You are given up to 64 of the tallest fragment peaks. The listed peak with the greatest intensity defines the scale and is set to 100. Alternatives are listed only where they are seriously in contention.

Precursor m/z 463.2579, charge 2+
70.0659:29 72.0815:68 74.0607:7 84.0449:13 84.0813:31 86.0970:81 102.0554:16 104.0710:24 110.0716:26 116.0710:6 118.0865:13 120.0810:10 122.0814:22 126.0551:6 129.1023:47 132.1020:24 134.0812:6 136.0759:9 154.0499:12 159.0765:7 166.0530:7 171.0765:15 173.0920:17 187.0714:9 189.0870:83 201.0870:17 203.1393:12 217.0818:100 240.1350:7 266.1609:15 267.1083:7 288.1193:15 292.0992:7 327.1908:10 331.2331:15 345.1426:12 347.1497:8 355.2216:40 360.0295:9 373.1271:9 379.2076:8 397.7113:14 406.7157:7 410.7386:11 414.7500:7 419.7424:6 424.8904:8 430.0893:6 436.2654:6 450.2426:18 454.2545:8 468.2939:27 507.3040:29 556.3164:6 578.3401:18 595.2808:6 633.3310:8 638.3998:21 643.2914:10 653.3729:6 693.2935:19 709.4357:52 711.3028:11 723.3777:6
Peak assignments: 132.1020 is y1 | 203.1393 is y2 | 331.2331 is y3 | 468.2939 is y4 | 638.3998 is y6 | 709.4357 is y7 | 355.2216 is y7++ | 419.7424 is y8++ | 217.0818 is b2 | 288.1193 is b3 | 345.1426 is b4 | 595.2808 is b6 | 723.3777 is b7 | 397.7113 is b8++ | 410.7386 is y8-H2O++ | 189.0870 is a2 | 454.2545 is p-H2O++ | 173.0920 is int. EA-CO | 201.0870 is int. EA | 266.1609 is int. HK | 379.2076 is int. AGIH | 436.2654 is int. GIHK | 84.0449 is imm(E-H2O) | 84.0813 is imm(K-NH3) | 86.0970 is imm(L/I) | 102.0554 is imm(E) | 110.0716 is imm(H)
Candidates:
- SEAGIHKAL, 99%
Modified residues: none; Monoisotopic mass: 924.5029 Da; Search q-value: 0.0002; Observed mass: 924.501 Da; Order not fixed by the main ion series: none

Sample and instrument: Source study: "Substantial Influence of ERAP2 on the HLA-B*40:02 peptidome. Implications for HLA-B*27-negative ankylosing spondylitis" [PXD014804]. The sample derives from Homo sapiens. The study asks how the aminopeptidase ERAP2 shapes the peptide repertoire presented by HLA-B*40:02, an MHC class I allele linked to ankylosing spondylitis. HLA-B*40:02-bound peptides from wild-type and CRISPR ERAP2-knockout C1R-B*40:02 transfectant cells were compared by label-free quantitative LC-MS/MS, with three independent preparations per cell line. HLA class I peptides immunopurified from 1x10^9 cells with W6/32 antibody, eluted with 1% TFA, 5 kDa filtered; Reprosil C18-Aqua capillary column, 180 min 7-40% acetonitrile gradient, Q Exactive Plus data-dependent MS/MS. Sample conditions: strain: HMy2.C1R transfected with HLA-B*40:02; material: B lymphoblastoid cells; extract: HLA class I-bound peptides (W6/32 immunoaffinity, acid elution). Protease treatment was omitted before the peptides were measured. The spectra were recorded with HCD fragmentation.